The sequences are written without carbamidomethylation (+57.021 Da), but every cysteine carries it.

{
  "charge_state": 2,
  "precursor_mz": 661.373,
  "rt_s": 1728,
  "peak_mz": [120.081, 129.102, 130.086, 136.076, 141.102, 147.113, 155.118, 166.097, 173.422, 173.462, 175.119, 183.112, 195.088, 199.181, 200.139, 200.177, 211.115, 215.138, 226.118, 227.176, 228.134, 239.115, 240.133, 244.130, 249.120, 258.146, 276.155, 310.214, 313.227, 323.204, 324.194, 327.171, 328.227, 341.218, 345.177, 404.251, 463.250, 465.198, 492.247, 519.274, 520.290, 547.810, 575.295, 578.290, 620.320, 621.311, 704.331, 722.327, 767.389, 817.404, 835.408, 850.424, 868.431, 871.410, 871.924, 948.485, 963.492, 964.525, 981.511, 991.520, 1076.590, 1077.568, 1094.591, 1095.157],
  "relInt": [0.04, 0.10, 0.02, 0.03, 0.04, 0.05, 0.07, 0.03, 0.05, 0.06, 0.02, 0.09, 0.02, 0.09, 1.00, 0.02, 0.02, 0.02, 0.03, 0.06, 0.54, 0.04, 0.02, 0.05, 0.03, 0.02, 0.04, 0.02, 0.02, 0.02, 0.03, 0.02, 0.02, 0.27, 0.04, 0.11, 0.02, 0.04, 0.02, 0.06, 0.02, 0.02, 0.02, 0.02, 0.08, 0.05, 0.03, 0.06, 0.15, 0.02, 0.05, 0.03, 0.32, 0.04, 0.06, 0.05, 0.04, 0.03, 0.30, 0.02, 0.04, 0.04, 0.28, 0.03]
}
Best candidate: NILLTFTDKEK
Chance of being right: 99%
Next best: none found
Mods: none
Molecular formula: C60H100N14O19
Calculated mass: 1320.7289 Da
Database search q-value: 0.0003
Organism: Fusobacterium nucleatum
Order not shown by the fragments: N1-I2
Marked peaks: imm F = 120.081 | y(1)-H2O = 129.102 | y(1)-NH3 = 130.086 | y(1) = 147.113 | internal IL-CO = 199.181 | a(2) = 200.139 | internal LT = 215.138 | internal IL = 227.176 | b(2) = 228.134 | internal DK = 244.130 | internal TF = 249.120 | y(2)-H2O = 258.146 | y(2) = 276.155 | a(3) = 313.227 | b(3)-H2O = 323.204 | b(3)-NH3 = 324.194 | b(3) = 341.218 | internal TDK = 345.177 | y(3) = 404.251 | internal LTFT = 463.250 | internal TFTD = 465.198 | y(4) = 519.274 | y(9)(2+) = 547.810 | y(5) = 620.320 | y(6) = 767.389 | y(7)-H2O = 850.424 | y(7) = 868.431 | y(8) = 981.511 | y(9)-H2O = 1076.590 | y(9)-NH3 = 1077.568 | y(9) = 1094.591

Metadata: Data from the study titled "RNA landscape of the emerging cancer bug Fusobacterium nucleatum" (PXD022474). Organism(s): Fusobacterium nucleatum subsp. nucleatum ATCC 23726. Conditions of this sample: strain: ATCC 23726. Peptides were generated by digestion with trypsin. The peptide ions were fragmented by HCD; the mass spectrometer was Orbitrap Fusion.